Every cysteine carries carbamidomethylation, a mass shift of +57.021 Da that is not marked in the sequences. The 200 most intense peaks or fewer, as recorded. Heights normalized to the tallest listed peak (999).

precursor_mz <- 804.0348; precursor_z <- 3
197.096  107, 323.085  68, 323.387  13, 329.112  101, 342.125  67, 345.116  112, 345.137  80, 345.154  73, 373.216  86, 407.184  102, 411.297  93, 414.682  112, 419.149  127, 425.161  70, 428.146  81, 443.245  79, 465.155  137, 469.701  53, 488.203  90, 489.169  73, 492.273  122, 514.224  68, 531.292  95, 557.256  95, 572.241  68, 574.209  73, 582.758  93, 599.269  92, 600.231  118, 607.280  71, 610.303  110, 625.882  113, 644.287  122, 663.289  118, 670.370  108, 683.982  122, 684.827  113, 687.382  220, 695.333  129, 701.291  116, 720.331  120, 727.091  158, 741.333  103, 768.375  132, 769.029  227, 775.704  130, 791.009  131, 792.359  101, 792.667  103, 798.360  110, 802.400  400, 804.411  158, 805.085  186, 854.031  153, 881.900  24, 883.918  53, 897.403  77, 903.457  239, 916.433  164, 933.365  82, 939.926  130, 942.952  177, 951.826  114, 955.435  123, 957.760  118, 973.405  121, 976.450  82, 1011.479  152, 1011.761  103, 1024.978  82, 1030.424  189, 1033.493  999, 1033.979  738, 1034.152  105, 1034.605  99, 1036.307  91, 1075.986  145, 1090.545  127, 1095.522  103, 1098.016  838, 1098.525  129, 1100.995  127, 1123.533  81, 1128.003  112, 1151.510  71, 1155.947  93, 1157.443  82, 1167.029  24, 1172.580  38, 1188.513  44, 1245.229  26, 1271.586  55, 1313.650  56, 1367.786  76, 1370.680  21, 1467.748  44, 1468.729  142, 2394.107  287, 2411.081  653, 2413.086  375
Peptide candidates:
1. SQEPSDYHVMLGYTDLNSPTR (confidence 0.90)
Modified residues: none | Formula: C103H156N28O37S | Calculated monoisotopic mass: 2409.0907 Da | Precursor mass error: -3.4 ppm | Share of listed intensity explained: 28% | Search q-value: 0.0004 | Protein's organism: Mus musculus | Residues the ladder does not order: S1-Q2, P4-D6, Y7-L11, G12-Y13, L16-S18, P19-R21
Explained peaks:
b3 345.14
y3 373.22
b4-NH3 425.16
y5-NH3 557.26
y11-NH3^2+ 610.30
b11^2+ 644.29
y6 687.38
precursor-NH3^3+ 798.36
y7 802.40
y15^2+ 883.92
y8 903.46
y17-NH3^2+ 976.45
y18-NH3^2+ 1024.98
y18^2+ 1033.49
y19^2+ 1098.02
y19^2+ 13C 1098.53
y10 1123.53
b10-NH3 1157.44

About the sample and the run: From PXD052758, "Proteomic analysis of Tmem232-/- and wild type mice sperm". The analysed material came from Mus musculus. The sample: material: sperm from caudal epididymis; time: 8 weeks old; multiplexed genotypes: Tmem232 knockout and wild type. The proteins underwent trypsin digestion. The instrument was timsTOF Pro. Charge deconvolution was applied to those fragments whose charge was readable.